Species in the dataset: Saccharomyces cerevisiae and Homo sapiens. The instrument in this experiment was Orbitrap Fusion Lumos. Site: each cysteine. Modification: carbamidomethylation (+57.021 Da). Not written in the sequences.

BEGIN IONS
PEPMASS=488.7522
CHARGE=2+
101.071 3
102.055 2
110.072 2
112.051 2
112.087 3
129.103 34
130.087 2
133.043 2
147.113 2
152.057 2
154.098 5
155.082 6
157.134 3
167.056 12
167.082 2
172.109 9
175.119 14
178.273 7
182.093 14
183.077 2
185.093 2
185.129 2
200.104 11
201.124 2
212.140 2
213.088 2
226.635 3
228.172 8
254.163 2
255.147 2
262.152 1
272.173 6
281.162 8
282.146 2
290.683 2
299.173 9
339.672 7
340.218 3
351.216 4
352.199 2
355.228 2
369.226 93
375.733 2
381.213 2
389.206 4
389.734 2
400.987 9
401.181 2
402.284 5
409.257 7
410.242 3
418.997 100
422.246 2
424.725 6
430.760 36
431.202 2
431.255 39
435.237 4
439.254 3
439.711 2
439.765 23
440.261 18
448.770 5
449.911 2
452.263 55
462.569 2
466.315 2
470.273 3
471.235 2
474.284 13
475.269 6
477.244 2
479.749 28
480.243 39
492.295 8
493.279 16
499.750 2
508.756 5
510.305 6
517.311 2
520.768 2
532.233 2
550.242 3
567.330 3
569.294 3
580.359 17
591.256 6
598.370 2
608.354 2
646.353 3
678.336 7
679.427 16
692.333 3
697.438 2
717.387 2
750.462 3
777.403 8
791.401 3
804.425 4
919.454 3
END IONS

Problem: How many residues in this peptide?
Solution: Residues: 8.

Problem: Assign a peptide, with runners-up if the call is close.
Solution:
- QAVKT[+79.9663]PPR (99%)

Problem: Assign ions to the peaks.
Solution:
y1 175.119
y2 272.173
y3 369.226
y4 550.242
y5 678.336
y5++ 339.672
y6 777.403
y6++ 389.206
y7++ 424.725
b2 200.104
b3 299.173
y2-H2O 254.163
y2-NH3 255.147
y3-H2O 351.216
y3-NH3 352.199
y4-H3PO4 452.263
y4-H2O 532.233
y4-H3PO4++ 226.635
y5-H3PO4 580.359
y5-H3PO4++ 290.683
y6-H3PO4 679.427
y6-H3PO4++ 340.218
y7-H3PO4 750.462
y7-H3PO4++ 375.733
b2-H2O 182.093
b2-NH3 183.077
b3-H2O 281.162
b3-NH3 282.146
b4-H2O 409.257
b4-NH3 410.242
b5-H3PO4 510.305
b5-NH3 591.256
a1 101.071
a2 172.109
prec-H3PO4++ 439.765
prec-H2O++ 479.749
prec-NH3++ 480.243
internal-VK 228.172
immonium R-NH3 112.087
prec-H3PO4++ 13C 440.261

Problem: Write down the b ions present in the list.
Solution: b2 and b3.

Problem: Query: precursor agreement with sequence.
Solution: A theoretical m/z of 488.7524 puts the error at -0.4 ppm.

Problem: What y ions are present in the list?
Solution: y1, y2, y3, y4, y5, y6 and y7.

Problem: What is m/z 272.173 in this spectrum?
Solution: Peak at m/z 272.173, assigned y2: the last 2 residues (PR), charge 1+.